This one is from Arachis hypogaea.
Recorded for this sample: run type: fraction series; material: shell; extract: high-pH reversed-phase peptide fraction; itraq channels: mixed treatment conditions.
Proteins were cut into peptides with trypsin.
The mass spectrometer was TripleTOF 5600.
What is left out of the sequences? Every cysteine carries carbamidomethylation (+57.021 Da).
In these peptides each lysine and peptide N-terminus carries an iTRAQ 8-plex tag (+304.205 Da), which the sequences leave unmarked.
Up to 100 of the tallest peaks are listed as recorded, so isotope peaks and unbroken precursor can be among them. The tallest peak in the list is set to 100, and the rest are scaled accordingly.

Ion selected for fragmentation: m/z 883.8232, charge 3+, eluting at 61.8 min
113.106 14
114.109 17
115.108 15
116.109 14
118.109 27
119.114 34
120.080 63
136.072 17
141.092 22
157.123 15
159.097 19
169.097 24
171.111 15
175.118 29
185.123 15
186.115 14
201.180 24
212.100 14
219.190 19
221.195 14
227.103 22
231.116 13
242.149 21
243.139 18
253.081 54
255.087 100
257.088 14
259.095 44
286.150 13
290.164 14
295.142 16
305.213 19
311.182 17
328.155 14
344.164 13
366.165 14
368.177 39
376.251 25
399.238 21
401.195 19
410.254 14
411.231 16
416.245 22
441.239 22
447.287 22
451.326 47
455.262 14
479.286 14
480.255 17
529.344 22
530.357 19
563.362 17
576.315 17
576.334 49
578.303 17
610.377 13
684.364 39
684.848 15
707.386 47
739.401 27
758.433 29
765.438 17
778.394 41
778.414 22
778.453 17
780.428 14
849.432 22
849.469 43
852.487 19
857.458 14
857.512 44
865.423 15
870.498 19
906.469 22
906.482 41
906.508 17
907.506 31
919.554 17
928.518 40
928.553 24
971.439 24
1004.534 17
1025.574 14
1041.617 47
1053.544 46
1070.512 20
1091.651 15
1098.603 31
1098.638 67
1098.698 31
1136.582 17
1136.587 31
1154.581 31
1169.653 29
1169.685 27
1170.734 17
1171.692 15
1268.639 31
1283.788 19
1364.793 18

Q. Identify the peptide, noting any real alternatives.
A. AAEMAAGFTNVLAGLAVNDIIQR
P(correct): 99%
Runners-up: none

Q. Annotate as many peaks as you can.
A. 175.118 -> y1 +R, 529.344 -> y4 +IIQ, 928.518 -> y8, 1041.617 -> y9 +L, 1098.638 -> y10 +G, 1169.653 -> y11 +A, 376.251 -> b1 +A, 447.287 -> b2 +A, 576.334 -> b3 +E, 778.414 -> b5 +MA, 849.432 -> b6 +A, 906.469 -> b7 +G, 1053.544 -> b8 +F, 1154.581 -> b9 +T, 1268.639 -> b10 +N, 286.150 -> y2-NH3, 399.238 -> y3-NH3, 1364.793 -> y13-NH3, 1136.582 -> b9-H2O, 242.149 -> internal LAG, 305.213 -> whole tag, 113.106 -> tag reporter, 114.109 -> tag reporter, 115.108 -> tag reporter, 116.109 -> tag reporter, 118.109 -> tag reporter, 119.114 -> tag reporter

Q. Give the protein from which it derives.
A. DUF7798 domain-containing protein (Ahy_A10g046818, A0A445B0P0), residues 358 to 380; number of other genes with the same peptide: 1.